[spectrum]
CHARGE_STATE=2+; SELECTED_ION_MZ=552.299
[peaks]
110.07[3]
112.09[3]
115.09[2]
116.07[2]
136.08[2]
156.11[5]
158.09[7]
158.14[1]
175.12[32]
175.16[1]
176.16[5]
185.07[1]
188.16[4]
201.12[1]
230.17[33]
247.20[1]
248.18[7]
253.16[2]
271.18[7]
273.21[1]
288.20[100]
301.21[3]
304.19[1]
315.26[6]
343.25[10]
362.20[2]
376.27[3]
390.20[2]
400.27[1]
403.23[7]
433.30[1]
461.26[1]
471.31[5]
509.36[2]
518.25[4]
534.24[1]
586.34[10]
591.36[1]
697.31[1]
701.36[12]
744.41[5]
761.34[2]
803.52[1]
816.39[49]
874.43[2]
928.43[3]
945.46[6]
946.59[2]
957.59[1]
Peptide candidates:
#1 [TMT6plex]-LQDDDIR [99%]
Modified residues: a TMT 6/10/11-plex tag on the N-terminus | Calculated monoisotopic mass: 1102.5821 Da | Intensity explained: 78% | Bond coverage: 6 of 6 | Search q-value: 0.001 | Source protein: Peptidase metallopeptidase domain-containing protein (NEMVEDRAFT_v1g82725, A7RIQ1) | Location: 209-215 | Precursor neutral mass: 1102.583 Da | Order not shown by the fragments: none
Assigned peaks: 175.12: y1 +R, 288.20: y2 +I, 403.23: y3 +D, 518.25: y4 +D, 761.34: y6 +QD, 343.25: b1 +[TMT6plex]-L, 471.31: b2 +Q, 586.34: b3 +D, 701.36: b4 +D, 816.39: b5 +D, 158.09: y1-NH3, 271.18: y2-NH3, 315.26: a1, 112.09: imm R-NH3, 230.17: tag ion

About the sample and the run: The biological material was derived from Nematostella vectensis. The digest was prepared with trypsin. Measured on Q Exactive.